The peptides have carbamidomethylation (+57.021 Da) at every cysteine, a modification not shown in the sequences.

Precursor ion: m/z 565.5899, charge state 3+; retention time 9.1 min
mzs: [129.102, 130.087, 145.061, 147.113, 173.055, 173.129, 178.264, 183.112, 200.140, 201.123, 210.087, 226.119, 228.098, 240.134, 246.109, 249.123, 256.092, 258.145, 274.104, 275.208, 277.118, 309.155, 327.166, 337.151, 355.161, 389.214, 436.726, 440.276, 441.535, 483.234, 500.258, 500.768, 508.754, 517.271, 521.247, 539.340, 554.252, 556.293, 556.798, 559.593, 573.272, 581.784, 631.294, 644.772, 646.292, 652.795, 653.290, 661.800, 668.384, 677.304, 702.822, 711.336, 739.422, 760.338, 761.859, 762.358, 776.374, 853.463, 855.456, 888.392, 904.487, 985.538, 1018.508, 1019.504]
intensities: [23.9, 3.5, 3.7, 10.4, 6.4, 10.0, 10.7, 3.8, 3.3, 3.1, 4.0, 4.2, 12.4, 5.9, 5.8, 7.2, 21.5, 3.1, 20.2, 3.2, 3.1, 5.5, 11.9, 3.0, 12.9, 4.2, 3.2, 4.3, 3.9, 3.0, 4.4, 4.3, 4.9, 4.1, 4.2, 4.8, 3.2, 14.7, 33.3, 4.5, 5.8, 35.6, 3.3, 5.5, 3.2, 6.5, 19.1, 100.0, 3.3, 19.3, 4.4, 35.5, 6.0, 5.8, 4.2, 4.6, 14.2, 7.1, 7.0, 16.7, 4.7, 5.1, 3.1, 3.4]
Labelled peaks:
147.113  y1 +K
389.214  y3 +NQ
517.271  y4 +Q
677.304  y5 +C
776.374  y6 +V
1018.508  y8 +NK
581.784  y10 2+ +GS
661.800  y11 2+ +C
711.336  y12 2+ +V
761.859  y13 2+ +T
173.055  b2 +DG
274.104  b3 +T
129.102  y1-H2O
130.087  y1-NH3
258.145  y2-NH3
573.272  y10-NH3 2+
652.795  y11-H2O 2+
653.290  y11-NH3 2+
702.822  y12-NH3 2+
256.092  b3-H2O
355.161  b4-H2O
644.772  b12-H2O 2+
145.061  a2
246.109  a3
559.593  prec-H2O 3+
173.129  internal TV-CO
183.112  internal TV-H2O
201.123  internal TV
762.358  y13 2+ iso1
1019.504  y8 iso1
Sequences that fit:
1) DGTVCGSNKVCQNQK | 99%
Mods: only the fixed ones | Chemical formula: C65H111N23O26S2 | Theoretical neutral mass: 1693.7512 Da | Explained intensity: 64% | From protein: Disintegrin and metalloproteinase domain-containing protein 2 (Adam2, Q60718) | Position in protein: 594-608 | Organism: Mus musculus | Precursor neutral mass: 1693.748 Da

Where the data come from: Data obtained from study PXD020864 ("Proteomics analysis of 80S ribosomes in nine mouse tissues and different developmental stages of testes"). The biological material was derived from Mus musculus. Sample details: material: testis; time: adult; extract: 80S ribosome (monosome) proteins. Proteolysis: trypsin. MS instrument: Orbitrap Fusion Lumos | fragmentation: HCD.